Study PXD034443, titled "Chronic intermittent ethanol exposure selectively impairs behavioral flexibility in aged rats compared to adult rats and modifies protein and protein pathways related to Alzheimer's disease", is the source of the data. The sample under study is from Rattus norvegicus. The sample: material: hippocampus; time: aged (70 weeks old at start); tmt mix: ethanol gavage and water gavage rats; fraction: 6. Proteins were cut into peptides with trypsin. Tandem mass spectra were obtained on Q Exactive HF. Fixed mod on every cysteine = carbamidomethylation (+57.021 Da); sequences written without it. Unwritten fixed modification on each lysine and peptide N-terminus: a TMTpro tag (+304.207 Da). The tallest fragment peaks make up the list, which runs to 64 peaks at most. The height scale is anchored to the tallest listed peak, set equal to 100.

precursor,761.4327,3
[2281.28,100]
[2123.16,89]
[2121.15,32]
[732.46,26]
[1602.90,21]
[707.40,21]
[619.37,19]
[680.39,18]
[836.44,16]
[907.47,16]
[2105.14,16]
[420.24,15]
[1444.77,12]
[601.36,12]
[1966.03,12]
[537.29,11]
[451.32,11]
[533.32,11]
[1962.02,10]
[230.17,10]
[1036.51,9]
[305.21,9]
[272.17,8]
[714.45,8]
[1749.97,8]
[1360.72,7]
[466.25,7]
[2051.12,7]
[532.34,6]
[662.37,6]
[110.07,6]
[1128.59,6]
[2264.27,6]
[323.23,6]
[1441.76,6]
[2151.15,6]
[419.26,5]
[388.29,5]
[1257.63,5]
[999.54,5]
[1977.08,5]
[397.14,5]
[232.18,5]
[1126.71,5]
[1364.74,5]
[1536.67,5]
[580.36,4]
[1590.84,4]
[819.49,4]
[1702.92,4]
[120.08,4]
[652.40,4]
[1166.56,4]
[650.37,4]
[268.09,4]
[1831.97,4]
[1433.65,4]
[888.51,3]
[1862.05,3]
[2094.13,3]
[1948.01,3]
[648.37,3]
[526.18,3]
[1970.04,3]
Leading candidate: DIFPYSENKEK
Posterior probability: 99%
Modified residues: only the fixed ones
Chemical formula: C86[13C]21H167N17[15N]6O30
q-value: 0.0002
Organism: Rattus norvegicus
Precursor neutral mass: 2281.276 Da
Order not shown by the fragments: P4-E7, N8-K9
Marked peaks: {"120.08": "imm(F)", "305.21": "tag ion", "420.24": "b(1)", "451.32": "y(1)", "533.32": "b(2)", "580.36": "y(2)", "619.37": "y(5)-18^2+", "652.40": "a(3)", "680.39": "b(3)", "1126.71": "y(4)", "1602.90": "y(8)", "1702.92": "b(9)", "1749.97": "y(9)", "1831.97": "b(10)"}